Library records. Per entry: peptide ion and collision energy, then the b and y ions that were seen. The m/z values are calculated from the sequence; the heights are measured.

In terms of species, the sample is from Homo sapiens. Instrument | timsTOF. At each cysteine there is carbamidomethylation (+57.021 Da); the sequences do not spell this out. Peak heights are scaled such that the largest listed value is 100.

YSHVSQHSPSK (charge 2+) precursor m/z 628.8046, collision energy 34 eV
331.198	60	y3
388.162	99	b3
418.230	94	y4
487.230	63	b4
555.289	49	y5
574.262	38	b5
683.347	32	y6
770.379	82	y7
839.379	23	b7
869.448	100	y8
926.411	64	b8
1006.506	51	y9

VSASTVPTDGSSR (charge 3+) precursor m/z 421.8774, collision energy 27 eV
349.183	100	y3
360.170	31	y7^2
406.204	40	y4
521.231	45	y5
545.293	21	b6
622.279	58	y6
642.346	36	b7
719.332	66	y7
743.393	31	b8

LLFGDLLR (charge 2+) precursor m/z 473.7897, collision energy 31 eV
374.244	23	b3
401.287	54	y3
516.314	17	y4
546.292	4	b5
573.336	47	y5
659.376	30	b6
720.404	100	y6
833.488	24	y7

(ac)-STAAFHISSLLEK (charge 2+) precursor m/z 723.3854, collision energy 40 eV
302.135	66	b3
373.172	72	b4
389.239	70	y3
502.324	30	y4
520.240	73	b5
589.356	20	y5
657.299	64	b6
676.388	48	y6
770.383	100	b7
789.472	34	y7
857.415	41	b8
926.531	68	y8
944.447	33	b9
1057.531	28	b10
1073.599	42	y9
1144.636	6	y10
1170.615	65	b11
1215.673	14	y11

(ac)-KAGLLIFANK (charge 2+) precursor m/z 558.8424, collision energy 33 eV
242.150	65	b2
332.193	92	y3
412.255	63	b4
479.261	91	y4
525.340	83	b5
705.429	68	y6
818.513	100	y7
946.572	53	y9

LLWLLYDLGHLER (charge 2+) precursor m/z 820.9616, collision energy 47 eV
304.162	100	y2
413.255	42	b3
611.326	53	y5
724.410	44	y6
839.437	43	y7
1002.500	34	y8
1115.584	45	y9

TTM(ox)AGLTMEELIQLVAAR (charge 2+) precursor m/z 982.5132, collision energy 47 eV
350.138	52	b3
416.262	47	y4
421.175	60	b4
529.346	100	y5
770.488	40	y7
1141.658	26	y10

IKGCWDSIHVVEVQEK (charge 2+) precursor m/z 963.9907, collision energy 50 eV
404.214	79	y3
503.282	52	y4
632.325	85	y5
645.318	100	b5
731.393	54	y6
760.345	93	b6
830.462	32	y7
847.377	65	b7
960.461	26	b8
967.521	49	y8
1080.605	56	y9
1167.637	67	y10
1196.588	42	b10
1282.664	32	y11
1424.699	67	b12

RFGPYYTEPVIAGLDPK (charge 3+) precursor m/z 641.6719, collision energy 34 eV
244.166	27	y2
357.213	12	y7^2
359.193	6	y3
361.198	12	b3
392.692	18	b6^2
455.274	35	y9^2
472.277	12	y4
529.298	53	y5
556.264	18	b9^2
600.335	35	y6
621.314	72	b5
662.340	11	b11^2
713.419	100	y7
784.378	13	b6
812.488	20	y8
885.425	41	b7
909.540	36	y9
1014.468	45	b8
1038.583	15	y10
1139.631	14	y11

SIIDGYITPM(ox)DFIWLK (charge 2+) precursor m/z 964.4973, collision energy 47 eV
201.123	41	b2
314.207	76	b3
429.234	100	b4
863.451	5	b8
968.491	6	y7
1107.539	19	b10
1279.676	5	y10
1482.719	24	b13
1499.760	12	y12
1614.787	49	y13

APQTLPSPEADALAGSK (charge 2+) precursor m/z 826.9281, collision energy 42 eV
297.156	100	b3
362.203	91	y4
398.203	88	b4
732.389	80	y8
921.468	88	b9
958.484	55	y10
1142.569	65	y12
1356.701	28	y14